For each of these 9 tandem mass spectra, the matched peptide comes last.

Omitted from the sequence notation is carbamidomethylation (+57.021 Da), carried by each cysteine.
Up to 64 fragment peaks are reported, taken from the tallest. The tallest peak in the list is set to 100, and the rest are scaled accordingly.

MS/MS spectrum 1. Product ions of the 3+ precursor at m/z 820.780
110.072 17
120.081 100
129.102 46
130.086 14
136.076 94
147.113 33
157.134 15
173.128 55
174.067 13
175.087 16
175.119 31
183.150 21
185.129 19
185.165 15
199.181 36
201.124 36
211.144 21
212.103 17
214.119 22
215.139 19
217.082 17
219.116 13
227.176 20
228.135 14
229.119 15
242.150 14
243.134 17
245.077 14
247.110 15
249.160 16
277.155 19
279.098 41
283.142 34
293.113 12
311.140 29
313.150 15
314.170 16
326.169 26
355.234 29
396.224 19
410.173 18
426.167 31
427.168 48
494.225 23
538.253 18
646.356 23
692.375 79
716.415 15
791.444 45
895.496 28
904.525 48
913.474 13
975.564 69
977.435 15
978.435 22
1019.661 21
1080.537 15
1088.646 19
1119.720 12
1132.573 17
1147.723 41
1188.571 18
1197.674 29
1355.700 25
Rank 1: ELKDEGAGLVAAAM[Oxidation]IAIVPGYISR
Probability: 90%
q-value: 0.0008
What each peak is: imm. Y = 136.076; y6 = 692.375; y9 = 975.564; y8 = 904.525; y7 = 791.444; y1 = 175.119; int LVAA = 355.234; int AAA = 214.119; y10 = 1088.646; y7++ = 396.224; a2 = 215.139; b2 = 243.134; int AGL = 242.150

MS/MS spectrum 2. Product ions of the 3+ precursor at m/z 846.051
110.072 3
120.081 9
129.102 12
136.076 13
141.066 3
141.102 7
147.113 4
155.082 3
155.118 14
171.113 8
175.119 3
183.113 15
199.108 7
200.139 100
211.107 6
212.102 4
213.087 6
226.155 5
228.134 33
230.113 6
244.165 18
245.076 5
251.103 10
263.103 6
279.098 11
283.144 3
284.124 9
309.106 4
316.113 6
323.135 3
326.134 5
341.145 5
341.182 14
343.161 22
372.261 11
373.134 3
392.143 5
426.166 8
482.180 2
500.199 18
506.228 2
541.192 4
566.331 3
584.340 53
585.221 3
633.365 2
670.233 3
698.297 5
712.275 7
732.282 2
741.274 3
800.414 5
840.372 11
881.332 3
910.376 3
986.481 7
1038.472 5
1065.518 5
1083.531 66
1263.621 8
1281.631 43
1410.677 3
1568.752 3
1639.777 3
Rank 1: NIDYFDEAGTEPTPGETDPDKPK
Probability: 99%
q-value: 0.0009
What each peak is: a2 = 200.139; y10 = 1083.531; y5 = 584.340; y12 = 1281.631; b2 = 228.134; b3 = 343.161; int PGETD = 500.199; y2 = 244.165; y6-H2O++ = 341.182; imm. Y = 136.076; y1-H2O = 129.102; y3 = 372.261; precursor-NH3+++ = 840.372; int DY = 279.098; int DY-CO = 251.103; imm. F = 120.081; int PGE = 284.124; int PT-CO = 171.113; int DYF = 426.166; y12-H2O = 1263.621; int PT = 199.108; y9 = 986.481; int DEA = 316.113; int AGT = 230.113; b2-NH3 = 211.107; int DP = 213.087; int FD = 263.103; int FDE = 392.143; y10-H2O = 1065.518; y2-H2O = 226.155; int DE = 245.076; b3-NH3 = 326.134; y7 = 800.414; y1 = 147.113; int DYFD = 541.192; int AGT-H2O = 212.102; int PG = 155.082; y15 = 1568.752; int DEAG = 373.134; y16 = 1639.777; y5-H2O = 566.331; y13 = 1410.677; b4 = 506.228

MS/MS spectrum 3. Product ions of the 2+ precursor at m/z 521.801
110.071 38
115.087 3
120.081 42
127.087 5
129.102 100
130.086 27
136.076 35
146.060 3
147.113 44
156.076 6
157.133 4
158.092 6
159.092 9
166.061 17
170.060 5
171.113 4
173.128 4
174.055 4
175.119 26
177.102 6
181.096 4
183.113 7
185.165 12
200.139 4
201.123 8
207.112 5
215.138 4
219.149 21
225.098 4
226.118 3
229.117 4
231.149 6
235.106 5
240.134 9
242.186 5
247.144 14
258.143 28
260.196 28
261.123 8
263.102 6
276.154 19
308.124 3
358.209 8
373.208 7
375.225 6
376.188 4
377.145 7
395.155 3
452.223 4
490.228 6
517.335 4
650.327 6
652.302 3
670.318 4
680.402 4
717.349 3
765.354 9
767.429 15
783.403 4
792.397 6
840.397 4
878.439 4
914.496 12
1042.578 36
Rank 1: KFSYGSILK
Probability: 99%
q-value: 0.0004
What each peak is: y1-H2O = 129.102; y1 = 147.113; imm. F = 120.081; imm. Y = 136.076; y2 = 260.196; int GSI = 258.143; y1-NH3 = 130.086; y7 = 767.429; y8 = 914.496; int GSI-H2O = 240.134; y2-H2O = 242.186; y6 = 680.402; b6 = 670.318; y5 = 517.335; b7 = 783.403; int SYG = 308.124; int SYGS = 395.155; b6-H2O = 652.302

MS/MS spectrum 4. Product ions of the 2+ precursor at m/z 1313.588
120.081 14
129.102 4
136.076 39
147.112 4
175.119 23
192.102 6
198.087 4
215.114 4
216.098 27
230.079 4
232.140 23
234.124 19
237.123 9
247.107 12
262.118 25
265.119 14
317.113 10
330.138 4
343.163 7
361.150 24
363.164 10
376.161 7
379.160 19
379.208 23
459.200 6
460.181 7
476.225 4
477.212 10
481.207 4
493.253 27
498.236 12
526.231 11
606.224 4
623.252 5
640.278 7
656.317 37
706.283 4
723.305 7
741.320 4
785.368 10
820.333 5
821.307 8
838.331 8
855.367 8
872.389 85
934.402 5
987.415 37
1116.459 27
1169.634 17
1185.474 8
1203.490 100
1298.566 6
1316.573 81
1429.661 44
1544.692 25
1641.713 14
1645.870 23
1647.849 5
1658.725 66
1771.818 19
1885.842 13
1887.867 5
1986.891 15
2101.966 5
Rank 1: YTNFNTNINDILSEDSEYNFGR
Probability: 99%
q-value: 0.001
What each peak is: y10 = 1203.490; y7 = 872.389; y11 = 1316.573; y14 = 1658.725; y12 = 1429.661; imm. Y = 136.076; y5 = 656.317; y8 = 987.415; y4 = 493.253; y9 = 1116.459; int TN = 216.098; y13 = 1544.692; int NF = 262.118; b3-H2O = 361.150; y2 = 232.140; y1 = 175.119; y3 = 379.208; y15 = 1771.818; b3 = 379.160; int NF-CO = 234.124; y17 = 1986.891; imm. F = 120.081; b2 = 265.119; y14-NH3 = 1641.713; y16 = 1885.842; b2-H2O = 247.107; a4 = 498.236; b4 = 526.231; int TNFN = 477.212; int TNF = 363.164; y6 = 785.368; a2 = 237.123; b7-NH3 = 838.331; y10-H2O = 1185.474; b7 = 855.367; int NFN = 376.161; int IND = 343.163; b5 = 640.278; b6-H2O = 723.305; y11-H2O = 1298.566; b5-NH3 = 623.252; y4-NH3 = 476.225; int TN-H2O = 198.087; y2-NH3 = 215.114; int NTN = 330.138; b6 = 741.320; int ND = 230.079

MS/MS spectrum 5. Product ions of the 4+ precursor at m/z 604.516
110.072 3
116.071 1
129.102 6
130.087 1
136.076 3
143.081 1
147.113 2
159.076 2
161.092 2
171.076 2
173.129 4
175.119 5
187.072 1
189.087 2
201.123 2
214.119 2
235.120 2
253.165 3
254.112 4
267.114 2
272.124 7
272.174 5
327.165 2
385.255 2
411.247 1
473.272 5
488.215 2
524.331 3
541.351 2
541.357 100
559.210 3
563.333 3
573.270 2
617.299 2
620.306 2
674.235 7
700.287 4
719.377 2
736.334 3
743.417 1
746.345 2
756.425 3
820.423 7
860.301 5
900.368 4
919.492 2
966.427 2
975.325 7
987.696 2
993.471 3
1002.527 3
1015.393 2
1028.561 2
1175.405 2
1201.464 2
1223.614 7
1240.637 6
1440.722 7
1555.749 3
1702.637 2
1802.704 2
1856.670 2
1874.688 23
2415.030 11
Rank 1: GDRDDDADDAEPDRESDIRPR
Probability: 99%
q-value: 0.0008
What each peak is: y4 = 541.357; b17 = 1874.688; precursor = 2415.030; y10-NH3 = 1223.614; b9 = 975.325; b6 = 674.235; y12 = 1440.722; y10 = 1240.637; y2 = 272.174; y1 = 175.119; b8 = 860.301; int PDRESD = 700.287; y4-NH3 = 524.331; y13 = 1555.749; b5 = 559.210; int DA-CO = 159.076; b11 = 1175.405; y8 = 1028.561; b17-H2O = 1856.670; int DA = 187.072; y3-NH3 = 411.247; y6 = 743.417

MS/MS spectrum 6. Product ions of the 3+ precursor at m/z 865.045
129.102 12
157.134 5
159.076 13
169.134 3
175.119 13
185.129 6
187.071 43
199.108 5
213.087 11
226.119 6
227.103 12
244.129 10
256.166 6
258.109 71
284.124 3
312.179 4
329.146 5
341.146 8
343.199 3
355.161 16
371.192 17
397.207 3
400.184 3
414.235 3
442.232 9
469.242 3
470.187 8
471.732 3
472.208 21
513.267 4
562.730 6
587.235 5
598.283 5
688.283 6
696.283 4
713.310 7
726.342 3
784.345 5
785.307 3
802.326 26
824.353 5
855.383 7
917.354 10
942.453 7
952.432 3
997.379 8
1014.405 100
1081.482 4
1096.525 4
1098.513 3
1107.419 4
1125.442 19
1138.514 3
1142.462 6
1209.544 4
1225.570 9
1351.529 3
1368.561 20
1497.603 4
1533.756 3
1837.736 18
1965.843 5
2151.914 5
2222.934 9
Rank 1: DAALAADKPGADEPEQPDNTDCHR
Probability: 99%
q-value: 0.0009
What each peak is: y8 = 1014.405; b3 = 258.109; b2 = 187.071; y6 = 802.326; y3 = 472.208; y11 = 1368.561; y9-NH3 = 1125.442; y16 = 1837.736; b4 = 371.192; int PEQ = 355.161; a2 = 159.076; y1 = 175.119; int EP = 227.103; int PD = 213.087; int DK = 244.129; y7 = 917.354; y20 = 2222.934; b5 = 442.232; b13 = 1225.570; int EQPD = 470.187; int QPD = 341.146; y8-NH3 = 997.379; y5 = 688.283; int QP = 226.119; y9-H2O++ = 562.730; int AL = 185.129; y9 = 1142.462; int AAL = 256.166; y17 = 1965.843; int EP-CO = 199.108; int AL-CO = 157.134; y19 = 2151.914; y4 = 587.235; y2 = 312.179; y12 = 1497.603; b6 = 513.267; b12 = 1096.525; b15++ = 726.342; y6-NH3 = 785.307; y11-NH3 = 1351.529; a5 = 414.235; a4 = 343.199

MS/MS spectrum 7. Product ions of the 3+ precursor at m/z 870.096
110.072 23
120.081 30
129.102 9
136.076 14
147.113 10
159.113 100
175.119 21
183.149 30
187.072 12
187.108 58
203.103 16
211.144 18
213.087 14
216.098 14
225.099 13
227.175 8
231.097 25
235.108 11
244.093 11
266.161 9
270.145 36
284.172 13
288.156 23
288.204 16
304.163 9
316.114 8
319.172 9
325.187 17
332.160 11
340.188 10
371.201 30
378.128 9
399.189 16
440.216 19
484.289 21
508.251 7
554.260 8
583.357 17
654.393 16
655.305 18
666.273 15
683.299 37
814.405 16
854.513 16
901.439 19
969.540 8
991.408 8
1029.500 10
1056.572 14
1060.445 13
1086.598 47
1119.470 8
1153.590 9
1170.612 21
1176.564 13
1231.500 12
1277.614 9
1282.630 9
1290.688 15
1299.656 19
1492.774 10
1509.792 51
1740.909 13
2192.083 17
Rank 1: SVTEPLNDNEPIENSDSLAVISHK
Probability: 99%
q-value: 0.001
What each peak is: a2 = 159.113; b2 = 187.108; y14 = 1509.792; int PLNDNE = 683.299; b3-H2O = 270.145; int PL-CO = 183.149; y3 = 371.201; int TE = 231.097; b3 = 288.156; imm. H = 110.072; y4 = 484.289; y11 = 1170.612; int PLND = 440.216; y12 = 1299.656; int PL = 211.144; y5 = 583.357; int PLN = 325.187; y20 = 2192.083; y6 = 654.393; y8 = 854.513; int TE-CO = 203.103; b4-H2O = 399.189; int NE-CO = 216.098; y10 = 1056.572; int TE-H2O = 213.087; y2 = 284.172; int SH = 225.099; int NE = 244.093; y1 = 147.113; y14-NH3 = 1492.774; int EPL = 340.188; y11-NH3 = 1153.590; y12-NH3 = 1282.630; y2-H2O = 266.161; y1-H2O = 129.102; y9 = 969.540; int PLNDN = 554.260

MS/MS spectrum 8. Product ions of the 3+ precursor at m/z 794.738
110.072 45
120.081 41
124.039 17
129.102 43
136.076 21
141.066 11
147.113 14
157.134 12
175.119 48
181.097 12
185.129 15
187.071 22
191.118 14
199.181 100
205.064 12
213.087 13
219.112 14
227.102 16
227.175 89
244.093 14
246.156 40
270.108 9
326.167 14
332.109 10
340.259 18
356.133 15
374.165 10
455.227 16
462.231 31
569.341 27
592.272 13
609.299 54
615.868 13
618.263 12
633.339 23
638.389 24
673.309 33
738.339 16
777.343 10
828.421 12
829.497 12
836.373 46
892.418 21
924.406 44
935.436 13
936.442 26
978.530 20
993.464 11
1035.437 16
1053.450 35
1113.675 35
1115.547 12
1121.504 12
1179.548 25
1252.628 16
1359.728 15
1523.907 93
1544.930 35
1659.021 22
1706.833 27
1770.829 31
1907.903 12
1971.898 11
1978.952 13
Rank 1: LLLASNPDLEHSTVSGDTPLM[Oxidation]R
Probability: 90%
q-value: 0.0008
What each peak is: a2 = 199.181; b2 = 227.175; y1 = 175.119; imm. H = 110.072; y16 = 1770.829; y16-CH4SO = 1706.833; y5-CH4SO = 569.341; y5 = 633.339; y8 = 892.418; b3 = 340.259; y12-CH4SO = 1252.628; y19-CH4SO = 1978.952; int PDLEH = 592.272; y8-CH4SO = 828.421; y18-CH4SO = 1907.903; y18 = 1971.898

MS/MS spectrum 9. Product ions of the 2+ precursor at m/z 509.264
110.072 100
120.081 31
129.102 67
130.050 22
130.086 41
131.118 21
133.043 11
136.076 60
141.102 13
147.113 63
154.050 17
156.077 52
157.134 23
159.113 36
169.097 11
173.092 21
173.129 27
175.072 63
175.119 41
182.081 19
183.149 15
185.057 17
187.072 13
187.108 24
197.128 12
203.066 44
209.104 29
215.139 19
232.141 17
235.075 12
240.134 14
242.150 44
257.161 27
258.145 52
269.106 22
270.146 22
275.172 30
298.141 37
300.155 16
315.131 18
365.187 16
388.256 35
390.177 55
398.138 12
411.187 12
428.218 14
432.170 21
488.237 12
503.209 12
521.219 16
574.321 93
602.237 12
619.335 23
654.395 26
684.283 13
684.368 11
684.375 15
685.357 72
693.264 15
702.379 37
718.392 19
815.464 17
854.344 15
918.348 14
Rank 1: DSLQGELQK
Probability: 99%
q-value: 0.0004
What each peak is: y5 = 574.321; y6-NH3 = 685.357; y1-H2O = 129.102; a2 = 175.072; y1 = 147.113; y2-NH3 = 258.145; b2 = 203.066; y1-NH3 = 130.086; b3-H2O = 298.141; y6 = 702.379; y3 = 388.256; y2 = 275.172; y2-H2O = 257.161; int QGE = 315.131; y7 = 815.464; b2-H2O = 185.057; int GEL = 300.155; y6-H2O = 684.368

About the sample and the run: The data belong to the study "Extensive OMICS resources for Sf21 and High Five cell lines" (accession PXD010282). The study's record names Spodoptera frugiperda and Trichoplusia ni. Peptides were produced with trypsin as the protease. Peaks come from MaxQuant's processed lists, in which most multiply charged fragments are given as 1+.